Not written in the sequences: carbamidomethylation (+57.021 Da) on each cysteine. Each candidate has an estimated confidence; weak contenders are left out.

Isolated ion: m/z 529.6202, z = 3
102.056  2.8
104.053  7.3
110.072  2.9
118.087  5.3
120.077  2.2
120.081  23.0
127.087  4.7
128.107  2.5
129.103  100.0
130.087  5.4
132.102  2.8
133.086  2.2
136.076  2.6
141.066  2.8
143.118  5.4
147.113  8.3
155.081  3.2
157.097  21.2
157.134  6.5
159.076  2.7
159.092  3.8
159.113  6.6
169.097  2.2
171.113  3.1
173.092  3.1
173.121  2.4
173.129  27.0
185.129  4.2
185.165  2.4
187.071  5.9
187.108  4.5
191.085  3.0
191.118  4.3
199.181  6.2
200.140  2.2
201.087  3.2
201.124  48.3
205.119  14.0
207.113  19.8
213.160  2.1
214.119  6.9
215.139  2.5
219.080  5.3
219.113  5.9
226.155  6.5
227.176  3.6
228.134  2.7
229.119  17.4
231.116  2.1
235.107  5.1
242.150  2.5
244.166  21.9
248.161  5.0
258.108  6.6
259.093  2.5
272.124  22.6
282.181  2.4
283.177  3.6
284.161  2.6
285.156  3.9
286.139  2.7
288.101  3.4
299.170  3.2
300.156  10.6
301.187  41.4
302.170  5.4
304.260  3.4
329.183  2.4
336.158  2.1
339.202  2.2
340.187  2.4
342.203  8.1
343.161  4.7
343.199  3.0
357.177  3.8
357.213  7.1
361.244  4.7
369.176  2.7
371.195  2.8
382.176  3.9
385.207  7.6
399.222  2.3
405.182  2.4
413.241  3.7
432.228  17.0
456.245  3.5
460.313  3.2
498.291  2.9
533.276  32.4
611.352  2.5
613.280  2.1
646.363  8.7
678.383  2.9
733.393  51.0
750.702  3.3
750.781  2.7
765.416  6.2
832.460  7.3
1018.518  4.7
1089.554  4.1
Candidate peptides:
  GVDILADAVSITMGPK | secure, 99%
Bond coverage: 14 of 15 | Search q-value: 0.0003 | Neutral mass: 1585.839 Da
Fragment assignments: 104.05 is imm. M, 127.09 is GP-CO internal, 129.10 is a2, 130.09 is y1-NH3, 143.12 is AV-CO internal, 147.11 is y1, 155.08 is GP internal, 157.10 is b2, 157.13 is LA-CO internal, 159.08 is AD-CO internal, 159.11 is VS-CO internal, 169.10 is VS-H2O internal, 171.11 is AV internal, 173.13 is SI-CO internal, 185.13 is LA internal, 187.07 is AD internal, 187.11 is VS internal, 199.18 is IL-CO internal, 201.12 is SI internal, 215.14 is IT internal, 226.16 is y2-H2O, 227.18 is IL internal, 229.12 is DI internal, 244.17 is y2, 258.11 is ADA internal, 272.12 is b3, 283.18 is y3-H2O, 284.16 is y3-NH3, 286.14 is DAV internal, 300.16 is LAD internal, 301.19 is y3, 302.17 is SIT internal, 342.20 is DIL internal, 357.18 is ADAV internal, 357.21 is a4, 371.20 is LADA internal, 385.21 is b4, 413.24 is DILA internal, 432.23 is y4, 498.29 is b5, 533.28 is y5, 646.36 is y6, 733.39 is y7, 765.42 is y15++, 832.46 is y8, 1018.52 is y10, 1089.55 is y11

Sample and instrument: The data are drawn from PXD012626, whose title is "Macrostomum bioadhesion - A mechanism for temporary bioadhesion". The origin of the sample is Macrostomum lignano. Sample details: strain: DV1. Digestion was done with trypsin. These are HCD spectra acquired on Q Exactive.